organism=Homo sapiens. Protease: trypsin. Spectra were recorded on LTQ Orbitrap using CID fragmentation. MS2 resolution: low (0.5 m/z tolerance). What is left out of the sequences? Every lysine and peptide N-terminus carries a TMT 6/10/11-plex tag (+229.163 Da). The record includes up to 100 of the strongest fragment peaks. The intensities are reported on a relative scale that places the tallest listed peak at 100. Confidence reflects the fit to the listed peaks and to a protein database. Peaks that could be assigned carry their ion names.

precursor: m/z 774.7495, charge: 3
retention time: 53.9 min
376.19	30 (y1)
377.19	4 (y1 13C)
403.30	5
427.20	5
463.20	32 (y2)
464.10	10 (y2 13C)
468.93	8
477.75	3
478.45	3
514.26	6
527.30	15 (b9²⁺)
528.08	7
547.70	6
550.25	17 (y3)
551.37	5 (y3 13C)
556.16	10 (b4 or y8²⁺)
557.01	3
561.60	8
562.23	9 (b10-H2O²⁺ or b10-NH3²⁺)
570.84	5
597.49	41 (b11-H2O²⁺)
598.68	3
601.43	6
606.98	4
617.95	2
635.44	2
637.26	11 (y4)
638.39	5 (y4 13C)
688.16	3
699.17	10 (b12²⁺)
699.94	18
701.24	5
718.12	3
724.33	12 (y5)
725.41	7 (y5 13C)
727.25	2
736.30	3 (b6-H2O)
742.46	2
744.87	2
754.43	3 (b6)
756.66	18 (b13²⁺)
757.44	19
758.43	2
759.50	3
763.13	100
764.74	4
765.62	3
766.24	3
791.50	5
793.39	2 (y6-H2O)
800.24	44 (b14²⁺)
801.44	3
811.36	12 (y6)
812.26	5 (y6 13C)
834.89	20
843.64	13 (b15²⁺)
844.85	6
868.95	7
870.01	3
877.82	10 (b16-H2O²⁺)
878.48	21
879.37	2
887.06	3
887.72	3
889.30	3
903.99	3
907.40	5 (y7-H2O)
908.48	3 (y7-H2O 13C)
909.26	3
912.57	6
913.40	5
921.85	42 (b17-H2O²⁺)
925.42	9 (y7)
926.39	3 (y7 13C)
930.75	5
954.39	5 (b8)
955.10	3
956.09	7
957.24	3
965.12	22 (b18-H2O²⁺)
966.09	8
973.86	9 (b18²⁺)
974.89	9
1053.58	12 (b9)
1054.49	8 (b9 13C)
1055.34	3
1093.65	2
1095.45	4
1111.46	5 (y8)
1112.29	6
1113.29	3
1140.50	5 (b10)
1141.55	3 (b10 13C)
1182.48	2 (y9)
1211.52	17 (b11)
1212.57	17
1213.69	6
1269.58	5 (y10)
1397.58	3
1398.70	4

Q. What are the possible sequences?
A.
- PGTAPTSLVSAWNSSSSSK - confident